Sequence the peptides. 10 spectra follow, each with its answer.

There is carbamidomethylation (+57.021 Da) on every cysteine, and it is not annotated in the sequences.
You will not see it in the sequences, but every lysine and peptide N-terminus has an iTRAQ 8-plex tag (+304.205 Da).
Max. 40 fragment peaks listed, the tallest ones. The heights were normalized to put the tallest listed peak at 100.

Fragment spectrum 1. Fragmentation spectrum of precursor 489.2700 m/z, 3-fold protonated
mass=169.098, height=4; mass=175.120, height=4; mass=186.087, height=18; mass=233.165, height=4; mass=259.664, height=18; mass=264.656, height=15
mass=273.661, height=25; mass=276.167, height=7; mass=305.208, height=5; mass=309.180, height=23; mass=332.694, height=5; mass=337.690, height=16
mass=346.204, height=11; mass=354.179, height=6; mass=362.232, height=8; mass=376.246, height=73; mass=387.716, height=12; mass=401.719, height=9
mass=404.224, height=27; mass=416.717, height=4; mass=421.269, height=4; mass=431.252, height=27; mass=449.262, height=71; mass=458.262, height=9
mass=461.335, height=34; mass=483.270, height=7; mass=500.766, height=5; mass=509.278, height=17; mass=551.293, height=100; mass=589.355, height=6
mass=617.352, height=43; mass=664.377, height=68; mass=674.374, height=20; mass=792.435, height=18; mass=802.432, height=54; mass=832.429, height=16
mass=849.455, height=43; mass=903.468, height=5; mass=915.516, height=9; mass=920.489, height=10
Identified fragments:
175.120	y1
276.167	y2
404.224	y3
551.293	y4
664.377	y5
332.694	y5++
792.435	y6
849.455	y7
920.489	y8
509.278	y9++
362.232	b1
449.262	b2
617.352	b4
674.374	b5
802.432	b6
915.516	b7
387.716	y6-H2O++
832.429	y7-NH3
416.717	y7-NH3++
903.468	y8-NH3
500.766	y9-NH3++
431.252	b2-H2O
421.269	a2
589.355	a4
483.270	precursor-H2O+++
169.098	internal-PA
186.087	internal-GQ
354.179	internal-PAGQ
ID: GSPAGQLFQTR
How sure: very high, 99%
Calculated mass: 1464.7992 Da
Observed mass: 1464.788 Da

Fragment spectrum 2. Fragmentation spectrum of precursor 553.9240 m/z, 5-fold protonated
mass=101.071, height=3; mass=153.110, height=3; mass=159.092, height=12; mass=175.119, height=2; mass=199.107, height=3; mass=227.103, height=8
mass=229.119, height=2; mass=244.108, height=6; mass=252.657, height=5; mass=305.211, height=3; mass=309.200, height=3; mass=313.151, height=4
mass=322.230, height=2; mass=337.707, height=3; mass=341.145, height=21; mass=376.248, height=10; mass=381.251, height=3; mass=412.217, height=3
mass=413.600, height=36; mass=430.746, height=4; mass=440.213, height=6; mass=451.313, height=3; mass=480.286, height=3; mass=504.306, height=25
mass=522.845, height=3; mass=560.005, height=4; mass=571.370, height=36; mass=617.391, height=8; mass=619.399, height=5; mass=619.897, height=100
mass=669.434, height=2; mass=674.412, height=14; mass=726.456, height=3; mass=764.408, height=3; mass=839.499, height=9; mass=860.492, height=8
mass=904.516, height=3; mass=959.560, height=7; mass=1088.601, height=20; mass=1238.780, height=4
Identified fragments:
175.119	y1
522.845	y7++
571.370	y8++
381.251	y8+++
1238.780	y9
619.897	y9++
413.600	y9+++
669.434	y10++
726.456	y11++
839.499	y13++
560.005	y13+++
376.248	b1
504.306	b2
617.391	b3
674.412	b4
860.492	b5
959.560	b6
1088.601	b7
199.107	internal-EP-CO
227.103	internal-EP
229.119	internal-VE
244.108	internal-GW
341.145	internal-PEN
440.213	internal-PENV
101.071	imm. Q
159.092	imm. W
305.211	tag ion
ID: AQIGWVEPENVPPGKPGLLR
How sure: very high, 99%
Calculated mass: 2764.5849 Da
Observed mass: 2764.584 Da

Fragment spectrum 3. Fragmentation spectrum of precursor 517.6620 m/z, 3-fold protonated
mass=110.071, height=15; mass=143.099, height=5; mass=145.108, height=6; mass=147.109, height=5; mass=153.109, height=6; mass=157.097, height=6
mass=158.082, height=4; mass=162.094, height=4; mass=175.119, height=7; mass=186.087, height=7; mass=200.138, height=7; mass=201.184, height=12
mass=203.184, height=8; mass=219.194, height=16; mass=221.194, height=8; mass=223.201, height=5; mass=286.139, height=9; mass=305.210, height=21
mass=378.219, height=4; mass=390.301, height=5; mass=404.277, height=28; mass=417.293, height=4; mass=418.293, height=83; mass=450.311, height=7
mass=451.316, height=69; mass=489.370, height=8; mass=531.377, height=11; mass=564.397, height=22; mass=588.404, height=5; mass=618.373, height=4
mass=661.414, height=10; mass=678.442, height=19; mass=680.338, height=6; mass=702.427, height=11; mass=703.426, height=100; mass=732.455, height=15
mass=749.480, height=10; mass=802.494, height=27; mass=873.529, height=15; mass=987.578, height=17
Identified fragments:
451.316	y1
564.397	y2
678.442	y3
749.480	y4
418.293	b1
531.377	b2
588.404	b3
703.426	b4
802.494	b5
873.529	b6
987.578	b7
661.414	y3-NH3
732.455	y4-NH3
390.301	a1
186.087	internal-AN
286.139	internal-LGD
305.210	tag ion
ID: LLGDVANLK
How sure: very high, 99%
Calculated mass: 1549.9653 Da
Observed mass: 1549.964 Da

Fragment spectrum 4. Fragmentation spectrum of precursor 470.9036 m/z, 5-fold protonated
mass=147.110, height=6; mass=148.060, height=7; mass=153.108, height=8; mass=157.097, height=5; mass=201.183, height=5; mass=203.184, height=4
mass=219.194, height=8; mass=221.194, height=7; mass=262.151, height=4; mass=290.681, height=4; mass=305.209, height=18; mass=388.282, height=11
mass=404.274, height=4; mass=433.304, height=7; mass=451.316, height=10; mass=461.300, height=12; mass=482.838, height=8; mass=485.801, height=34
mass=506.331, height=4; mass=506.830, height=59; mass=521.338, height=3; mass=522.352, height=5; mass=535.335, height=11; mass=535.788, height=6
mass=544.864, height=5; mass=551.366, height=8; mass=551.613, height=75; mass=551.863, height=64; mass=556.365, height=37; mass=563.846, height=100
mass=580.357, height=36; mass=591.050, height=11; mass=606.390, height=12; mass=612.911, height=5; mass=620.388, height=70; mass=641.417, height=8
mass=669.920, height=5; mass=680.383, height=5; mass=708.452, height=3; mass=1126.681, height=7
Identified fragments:
148.060	y1
580.357	y2
290.681	y2++
506.830	y3++
556.365	y4++
612.911	y5++
641.417	y6++
404.274	b1
485.801	b6++
535.335	b7++
1126.681	b8
563.846	b8++
620.388	b9++
669.920	b10++
591.050	b11+++
157.097	internal-VG
305.209	tag ion
ID: VLRPAEVGIVKKE
How sure: very high, 99%
Calculated mass: 2349.4876 Da
Observed mass: 2349.482 Da

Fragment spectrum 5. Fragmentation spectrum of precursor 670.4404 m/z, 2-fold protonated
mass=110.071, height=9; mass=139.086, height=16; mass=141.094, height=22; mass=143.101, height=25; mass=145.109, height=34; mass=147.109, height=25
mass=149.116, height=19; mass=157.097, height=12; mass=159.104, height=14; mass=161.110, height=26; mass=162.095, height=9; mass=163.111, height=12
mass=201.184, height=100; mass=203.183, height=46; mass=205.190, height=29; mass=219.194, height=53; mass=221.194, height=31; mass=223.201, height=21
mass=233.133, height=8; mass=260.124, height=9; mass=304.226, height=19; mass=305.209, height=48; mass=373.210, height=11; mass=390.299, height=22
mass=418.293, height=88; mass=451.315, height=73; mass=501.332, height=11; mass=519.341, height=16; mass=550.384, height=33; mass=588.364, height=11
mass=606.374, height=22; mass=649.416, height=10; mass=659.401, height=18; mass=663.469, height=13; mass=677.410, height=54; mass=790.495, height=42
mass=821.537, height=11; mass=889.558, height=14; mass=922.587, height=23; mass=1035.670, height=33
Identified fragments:
451.315	y1
550.384	y2
663.469	y3
821.537	y5
922.587	y6
418.293	b1
519.341	b2
606.374	b3
677.410	b4
790.495	b5
889.558	b6
501.332	b2-H2O
588.364	b3-H2O
659.401	b4-H2O
390.299	a1
649.416	a4
260.124	internal-TSA
305.209	tag ion
ID: ITSALVK
How sure: very high, 99%
Calculated mass: 1338.8696 Da
Observed mass: 1338.866 Da

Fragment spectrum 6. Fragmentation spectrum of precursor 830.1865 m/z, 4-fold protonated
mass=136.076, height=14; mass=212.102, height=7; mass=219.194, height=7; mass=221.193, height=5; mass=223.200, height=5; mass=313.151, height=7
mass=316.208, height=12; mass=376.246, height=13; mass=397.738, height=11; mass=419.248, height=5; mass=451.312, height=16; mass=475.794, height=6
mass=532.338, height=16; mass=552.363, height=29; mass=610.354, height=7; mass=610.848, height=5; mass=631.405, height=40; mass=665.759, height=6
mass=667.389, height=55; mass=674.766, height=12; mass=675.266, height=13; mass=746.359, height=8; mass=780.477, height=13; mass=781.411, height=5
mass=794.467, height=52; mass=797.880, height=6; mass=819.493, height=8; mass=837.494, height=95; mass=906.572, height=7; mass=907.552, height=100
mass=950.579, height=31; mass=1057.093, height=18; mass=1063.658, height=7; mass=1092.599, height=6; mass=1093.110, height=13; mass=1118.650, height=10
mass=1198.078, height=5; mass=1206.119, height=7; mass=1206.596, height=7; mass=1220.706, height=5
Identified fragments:
451.312	y1
552.363	y2
667.389	y3
780.477	y4
837.494	y5
950.579	y6
475.794	y6++
1063.658	y7
419.248	b1
532.338	b2
631.405	b3
794.467	b4
907.552	b5
1118.650	b7
819.493	y5-H2O
212.102	internal-PN
313.151	internal-PNT
136.076	imm. Y
ID: NIVYLPNTGGGNGSSGGGSNM[Oxidation]LLGIDTK
How sure: high, 90%
Calculated mass: 3316.7183 Da
Observed mass: 3316.717 Da

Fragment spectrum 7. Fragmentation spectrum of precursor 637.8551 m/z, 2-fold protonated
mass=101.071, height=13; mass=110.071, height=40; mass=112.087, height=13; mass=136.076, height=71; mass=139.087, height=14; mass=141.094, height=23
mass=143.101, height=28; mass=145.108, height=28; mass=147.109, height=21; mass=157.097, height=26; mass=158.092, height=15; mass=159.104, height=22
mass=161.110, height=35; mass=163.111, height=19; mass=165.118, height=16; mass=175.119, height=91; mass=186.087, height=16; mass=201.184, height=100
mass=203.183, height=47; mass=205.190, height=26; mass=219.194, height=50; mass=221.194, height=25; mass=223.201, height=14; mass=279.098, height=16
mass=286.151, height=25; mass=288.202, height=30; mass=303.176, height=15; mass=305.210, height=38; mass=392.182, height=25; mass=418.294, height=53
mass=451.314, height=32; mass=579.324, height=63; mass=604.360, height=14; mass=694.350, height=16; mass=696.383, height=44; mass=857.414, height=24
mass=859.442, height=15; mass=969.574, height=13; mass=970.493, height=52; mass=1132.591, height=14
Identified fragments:
175.119	y1
303.176	y2
579.324	y4
694.350	y5
857.414	y6
418.294	b1
696.383	b3
859.442	b4
158.092	y1-NH3
286.151	y2-NH3
392.182	internal-DYI
101.071	imm. Q
112.087	imm. R-NH3
136.076	imm. Y
305.210	tag ion
ID: LYDYIQR
How sure: very high, 99%
Calculated mass: 1273.6973 Da
Observed mass: 1273.696 Da

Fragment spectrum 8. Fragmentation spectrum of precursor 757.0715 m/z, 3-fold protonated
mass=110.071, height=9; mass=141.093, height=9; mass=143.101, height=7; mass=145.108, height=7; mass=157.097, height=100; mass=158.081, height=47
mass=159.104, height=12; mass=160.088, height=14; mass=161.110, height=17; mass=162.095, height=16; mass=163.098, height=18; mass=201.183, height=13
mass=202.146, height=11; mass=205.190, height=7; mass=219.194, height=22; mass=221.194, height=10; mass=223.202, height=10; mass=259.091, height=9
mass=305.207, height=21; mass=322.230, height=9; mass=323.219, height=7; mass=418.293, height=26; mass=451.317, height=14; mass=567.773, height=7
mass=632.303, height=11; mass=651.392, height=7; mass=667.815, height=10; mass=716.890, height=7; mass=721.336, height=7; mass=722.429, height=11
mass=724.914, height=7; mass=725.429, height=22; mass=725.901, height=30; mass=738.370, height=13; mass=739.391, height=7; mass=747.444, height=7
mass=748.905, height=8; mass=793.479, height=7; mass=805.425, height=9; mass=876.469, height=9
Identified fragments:
451.317	y1
651.392	y3
722.429	y4
793.479	y5
805.425	b5
876.469	b6
ID: ATQEAAEEEAAAAAAEK
How sure: high, 90%
Calculated mass: 2268.1695 Da
Observed mass: 2268.193 Da

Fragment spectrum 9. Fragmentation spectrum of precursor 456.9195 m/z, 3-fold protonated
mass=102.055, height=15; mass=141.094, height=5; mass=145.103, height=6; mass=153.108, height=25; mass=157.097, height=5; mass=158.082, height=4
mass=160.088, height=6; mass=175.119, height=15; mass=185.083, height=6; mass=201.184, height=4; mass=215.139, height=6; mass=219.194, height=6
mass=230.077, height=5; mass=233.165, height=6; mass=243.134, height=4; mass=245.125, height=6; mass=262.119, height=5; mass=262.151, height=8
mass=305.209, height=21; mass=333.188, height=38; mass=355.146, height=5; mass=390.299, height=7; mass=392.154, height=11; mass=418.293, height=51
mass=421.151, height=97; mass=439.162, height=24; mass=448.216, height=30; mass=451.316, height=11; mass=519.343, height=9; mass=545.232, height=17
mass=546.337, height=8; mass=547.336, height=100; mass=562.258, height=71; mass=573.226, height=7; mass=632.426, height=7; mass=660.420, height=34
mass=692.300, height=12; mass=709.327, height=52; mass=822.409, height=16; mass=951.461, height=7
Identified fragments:
175.119	y1
262.151	y2
333.188	y3
448.216	y4
562.258	y5
709.327	y6
822.409	y7
951.461	y8
418.293	b1
547.336	b2
660.420	b3
245.125	y2-NH3
545.232	y5-NH3
692.300	y6-NH3
390.299	a1
519.343	a2
632.426	a3
215.139	internal-EL-CO
230.077	internal-ND
243.134	internal-EL
262.119	internal-FN
102.055	imm. E
ID: IELFNDASR
How sure: very high, 99%
Calculated mass: 1367.7352 Da
Observed mass: 1367.737 Da

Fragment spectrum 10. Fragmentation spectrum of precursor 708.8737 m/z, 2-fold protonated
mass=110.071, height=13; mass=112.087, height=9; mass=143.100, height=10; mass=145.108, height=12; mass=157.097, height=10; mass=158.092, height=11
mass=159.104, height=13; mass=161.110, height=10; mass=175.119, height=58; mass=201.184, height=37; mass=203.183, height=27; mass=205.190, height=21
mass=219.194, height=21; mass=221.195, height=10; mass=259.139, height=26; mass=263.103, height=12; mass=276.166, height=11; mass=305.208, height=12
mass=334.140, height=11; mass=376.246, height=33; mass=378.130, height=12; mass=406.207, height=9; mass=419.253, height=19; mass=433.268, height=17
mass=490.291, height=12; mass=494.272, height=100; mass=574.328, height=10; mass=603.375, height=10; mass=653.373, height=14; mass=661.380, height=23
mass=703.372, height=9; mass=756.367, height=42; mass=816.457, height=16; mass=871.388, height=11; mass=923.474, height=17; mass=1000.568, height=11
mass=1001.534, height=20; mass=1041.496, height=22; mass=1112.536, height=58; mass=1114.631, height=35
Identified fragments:
175.119	y1
276.166	y2
494.272	y4
756.367	y6
871.388	y7
1041.496	y9
376.246	b1
433.268	b2
661.380	b4
923.474	b6
158.092	y1-NH3
259.139	y2-NH3
406.207	y3-NH3
263.103	internal-DF
334.140	internal-FDA
378.130	internal-DFD
112.087	imm. R-NH3
ID: AGLDFDAFTR
How sure: very high, 99%
Calculated mass: 1415.7352 Da
Observed mass: 1415.733 Da

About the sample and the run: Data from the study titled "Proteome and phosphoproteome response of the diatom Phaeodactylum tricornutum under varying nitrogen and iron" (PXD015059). The sample originates from Phaeodactylum tricornutum. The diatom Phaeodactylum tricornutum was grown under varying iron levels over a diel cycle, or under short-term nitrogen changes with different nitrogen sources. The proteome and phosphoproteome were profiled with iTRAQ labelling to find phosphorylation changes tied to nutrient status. The peptides come from proteins digested with trypsin. These spectra were measured on LTQ Orbitrap Velos.